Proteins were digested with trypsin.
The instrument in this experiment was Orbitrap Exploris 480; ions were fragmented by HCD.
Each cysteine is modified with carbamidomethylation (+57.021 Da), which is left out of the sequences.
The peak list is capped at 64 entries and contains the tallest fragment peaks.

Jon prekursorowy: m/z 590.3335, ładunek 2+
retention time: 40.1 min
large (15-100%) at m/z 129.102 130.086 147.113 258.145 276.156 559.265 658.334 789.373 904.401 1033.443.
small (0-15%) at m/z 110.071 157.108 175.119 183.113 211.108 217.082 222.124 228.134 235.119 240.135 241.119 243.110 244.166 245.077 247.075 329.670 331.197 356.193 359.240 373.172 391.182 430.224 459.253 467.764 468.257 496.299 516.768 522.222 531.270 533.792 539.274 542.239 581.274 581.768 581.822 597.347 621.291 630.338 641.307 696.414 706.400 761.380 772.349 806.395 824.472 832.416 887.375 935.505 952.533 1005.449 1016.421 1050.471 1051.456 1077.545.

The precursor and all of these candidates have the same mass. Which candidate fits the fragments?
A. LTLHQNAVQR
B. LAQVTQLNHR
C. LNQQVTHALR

C
b and y ions that find a matching peak: 2 for A, 2 for B and 10 for C.

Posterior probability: 99%
Fragment annotation: imm. H (110.07); y1-H2O (157.11); y1 (175.12); b2-NH3 (211.11); b2 (228.13); b3 (356.19); y3 (359.24); y8-H2O++ (467.76); y8-NH3++ (468.26); y4 (496.30); y9++ (533.79); prec-NH3++ (581.82); y5 (597.35); y6 (696.41); y7 (824.47); y8-NH3 (935.51); y8 (952.53)
Apparently also in the isolation window: RLCEVMDEK/2 at m/z 590.28, with y1 (147.11); y2 (276.16); y3 (391.18); b3 (430.22); y4 (522.22); b4 (559.27); y5 (621.29); b5 (658.33); b6 (789.37); b7 (904.40); b8 (1033.44)